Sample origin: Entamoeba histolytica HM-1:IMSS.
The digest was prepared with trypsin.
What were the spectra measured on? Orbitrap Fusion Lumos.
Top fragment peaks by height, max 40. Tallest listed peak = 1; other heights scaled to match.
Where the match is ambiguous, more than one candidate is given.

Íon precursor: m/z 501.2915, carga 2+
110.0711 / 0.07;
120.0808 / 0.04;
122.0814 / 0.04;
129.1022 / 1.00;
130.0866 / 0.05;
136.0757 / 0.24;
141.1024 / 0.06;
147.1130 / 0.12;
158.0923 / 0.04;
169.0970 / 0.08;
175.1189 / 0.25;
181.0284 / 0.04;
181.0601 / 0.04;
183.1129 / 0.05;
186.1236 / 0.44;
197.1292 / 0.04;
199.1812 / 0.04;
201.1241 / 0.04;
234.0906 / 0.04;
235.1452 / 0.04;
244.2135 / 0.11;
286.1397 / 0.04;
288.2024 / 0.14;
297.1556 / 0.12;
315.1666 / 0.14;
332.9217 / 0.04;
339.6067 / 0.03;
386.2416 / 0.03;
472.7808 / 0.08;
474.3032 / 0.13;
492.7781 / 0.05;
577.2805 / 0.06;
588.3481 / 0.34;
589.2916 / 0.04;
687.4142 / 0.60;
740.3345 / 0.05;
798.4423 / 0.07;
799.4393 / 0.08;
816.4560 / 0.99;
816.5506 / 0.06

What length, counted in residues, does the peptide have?
Residues: 9.

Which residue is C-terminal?
Residue: arginine (R).

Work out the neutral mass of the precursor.
Neutral mass: 1000.568 Da; formula: (m/z − 1.00728) × 2.

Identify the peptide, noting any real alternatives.
GKEVNSVIR
Chance of being right: 99%

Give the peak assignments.
y1 175.1189; y2 288.2024; y4 474.3032; y5 588.3481; y6 687.4142; y7 816.4560; y8^2 472.7808; b2 186.1236; b3 315.1666; y1-NH3 158.0923; y7-H2O 798.4423; b2-NH3 169.0970; b3-H2O 297.1556; parent-NH3^2 492.7781

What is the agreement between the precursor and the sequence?
The expected m/z is 501.2905, making the error +1.9 ppm.

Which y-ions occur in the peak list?
y1, y2, y4, y5, y6, y7 and y8.

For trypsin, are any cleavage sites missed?
n = 1; after K2.